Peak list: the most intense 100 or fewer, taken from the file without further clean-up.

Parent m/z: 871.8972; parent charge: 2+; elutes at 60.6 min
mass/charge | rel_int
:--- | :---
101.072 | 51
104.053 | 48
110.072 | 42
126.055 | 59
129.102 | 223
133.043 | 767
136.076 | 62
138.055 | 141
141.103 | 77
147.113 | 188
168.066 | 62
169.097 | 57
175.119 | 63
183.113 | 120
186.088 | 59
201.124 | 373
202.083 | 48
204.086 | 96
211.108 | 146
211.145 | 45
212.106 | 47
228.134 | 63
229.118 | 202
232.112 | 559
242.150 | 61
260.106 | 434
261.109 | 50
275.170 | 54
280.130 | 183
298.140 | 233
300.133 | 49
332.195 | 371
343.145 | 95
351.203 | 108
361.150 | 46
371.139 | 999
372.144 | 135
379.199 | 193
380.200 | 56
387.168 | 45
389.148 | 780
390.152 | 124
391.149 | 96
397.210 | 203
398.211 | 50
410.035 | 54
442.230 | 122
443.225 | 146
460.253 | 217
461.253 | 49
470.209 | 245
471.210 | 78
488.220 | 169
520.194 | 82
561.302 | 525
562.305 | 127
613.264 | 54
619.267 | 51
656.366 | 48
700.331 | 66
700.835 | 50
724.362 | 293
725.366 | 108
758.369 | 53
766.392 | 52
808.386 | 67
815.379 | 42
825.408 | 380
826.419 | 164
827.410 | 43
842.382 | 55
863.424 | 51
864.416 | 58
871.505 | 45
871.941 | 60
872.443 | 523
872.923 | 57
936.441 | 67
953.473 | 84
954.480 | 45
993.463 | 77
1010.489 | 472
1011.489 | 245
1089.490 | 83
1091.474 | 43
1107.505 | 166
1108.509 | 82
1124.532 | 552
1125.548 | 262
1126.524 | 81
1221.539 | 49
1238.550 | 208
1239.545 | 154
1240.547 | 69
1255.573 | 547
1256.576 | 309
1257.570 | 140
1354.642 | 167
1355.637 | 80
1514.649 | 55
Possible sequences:
1) EVC(cam)VMNGQTYTQGQK - secure, 99%
PTMs: carbamidomethylation on C3; Molecular formula: C71H115N21O26S2; Calculated mass: 1741.7764 Da; Cleavages seen: 13 of 14; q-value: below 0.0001; Neutral mass: 1741.780 Da
Peaks accounted for: 101.072 imm. Q; 104.053 imm. M; 129.102 y1-H2O; 133.043 imm. C(cam); 136.076 imm. Y; 147.113 y1; 186.088 int GQ; 201.124 a2; 211.108 b2-H2O; 229.118 b2; 232.112 int VC(cam)-CO; 260.106 int VC(cam); 261.109 int VC(cam) isotope; 275.170 y2; 332.195 y3; 361.150 a3; 371.139 b3-H2O; 372.144 b3-H2O isotope; 389.148 b3; 390.152 b3 isotope; 391.149 int C(cam)VM; 443.225 y4-NH3; 460.253 y4; 461.253 y4 isotope; 470.209 b4-H2O; 471.210 b4-H2O isotope; 488.220 b4; 561.302 y5; 562.305 y5 isotope; 619.267 b5; 724.362 y6; 725.366 y6 isotope; 808.386 y7-NH3; 825.408 y7; 936.441 y8-NH3; 953.473 y8; 954.480 y8 isotope; 993.463 y9-NH3; 1010.489 y9; 1011.489 y9 isotope; 1107.505 y10-NH3; 1108.509 y10-NH3 isotope; 1124.532 y10; 1238.550 y11-NH3; 1239.545 y11-NH3 isotope; 1240.547 y11-NH3 2nd isotope; 1255.573 y11; 1256.576 y11 isotope; 1257.570 y11 2nd isotope; 1354.642 y12; 1355.637 y12 isotope; 1514.649 y13

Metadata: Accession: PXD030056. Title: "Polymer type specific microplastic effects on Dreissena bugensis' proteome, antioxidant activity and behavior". The sample was sourced from Dreissena rostriformis bugensis. The protease here was trypsin. Instrument of acquisition: Q Exactive HF-X.